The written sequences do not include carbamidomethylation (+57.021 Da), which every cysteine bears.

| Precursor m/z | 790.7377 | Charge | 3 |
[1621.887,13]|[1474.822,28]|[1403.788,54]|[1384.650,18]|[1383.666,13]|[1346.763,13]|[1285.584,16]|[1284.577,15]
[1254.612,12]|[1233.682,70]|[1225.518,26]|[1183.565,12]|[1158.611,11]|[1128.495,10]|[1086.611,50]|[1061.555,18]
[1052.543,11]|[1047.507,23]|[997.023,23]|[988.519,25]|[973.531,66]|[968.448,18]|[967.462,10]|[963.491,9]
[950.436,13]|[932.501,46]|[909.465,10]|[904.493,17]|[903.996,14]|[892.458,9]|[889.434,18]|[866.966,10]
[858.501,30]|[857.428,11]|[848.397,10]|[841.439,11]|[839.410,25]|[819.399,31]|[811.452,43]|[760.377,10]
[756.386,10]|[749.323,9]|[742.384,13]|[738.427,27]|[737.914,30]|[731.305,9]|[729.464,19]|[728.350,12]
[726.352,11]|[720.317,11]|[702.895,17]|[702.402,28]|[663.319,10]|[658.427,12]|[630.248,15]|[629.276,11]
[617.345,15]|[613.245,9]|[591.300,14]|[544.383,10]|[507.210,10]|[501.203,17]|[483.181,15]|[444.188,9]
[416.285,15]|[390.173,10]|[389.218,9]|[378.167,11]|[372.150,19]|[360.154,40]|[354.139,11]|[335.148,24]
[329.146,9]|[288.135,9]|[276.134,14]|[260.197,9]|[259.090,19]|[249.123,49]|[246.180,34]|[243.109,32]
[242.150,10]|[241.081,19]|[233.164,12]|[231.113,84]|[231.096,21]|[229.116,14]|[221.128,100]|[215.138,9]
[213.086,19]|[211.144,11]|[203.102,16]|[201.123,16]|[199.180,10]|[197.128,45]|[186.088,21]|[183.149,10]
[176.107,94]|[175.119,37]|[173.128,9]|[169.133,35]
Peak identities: y2 at 246.18, y3(2+) at 173.13, y4 at 416.29, y5 at 544.38, y6 at 658.43, y7 at 729.46, y8 at 858.50, y9 at 973.53, y10 at 1086.61, y11 at 1233.68, y11(2+) at 617.35, y12 at 1346.76, y13 at 1403.79, y13(2+) at 702.40, y14 at 1474.82, y14(2+) at 737.91, y15 at 1621.89, y15(2+) at 811.45, y17(2+) at 904.00, y18(2+) at 932.50, y19(2+) at 997.02, y20(2+) at 1061.56, b2 at 249.12, b3 at 378.17, b4 at 507.21, b7 at 749.32, b12 at 1284.58, y16-17(2+) at 866.97, y19-17(2+) at 988.52, y20-18(2+) at 1052.54, b2-18 at 231.11, b3-18 at 360.15, b7-18 at 731.31, a2 at 221.13, int. GQ at 186.09, int. ID-28 at 201.12, int. TE-28 at 203.10, int. TE-18 at 213.09, int. ID at 229.12, int. TE at 231.10, int. EE-18 at 241.08, int. AGL at 242.15, int. GGQ at 243.11, int. EE at 259.09, int. QF at 276.13, int. EGGQ at 372.15, int. FAGL at 389.22, y17(2+) M+1 at 904.49, b12 M+1 at 1285.58
Rank 1: FTEEGGQFAGLFIDEANKAVVK
Assignment confidence: 99%
Mods: none; Explained intensity: 60%; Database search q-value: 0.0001

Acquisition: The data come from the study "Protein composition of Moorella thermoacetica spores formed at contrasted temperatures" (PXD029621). The sample was prepared from Moorella thermoacetica ATCC 39073. Protease: trypsin. MS2 spectra: HCD, acquired on Exactive Plus.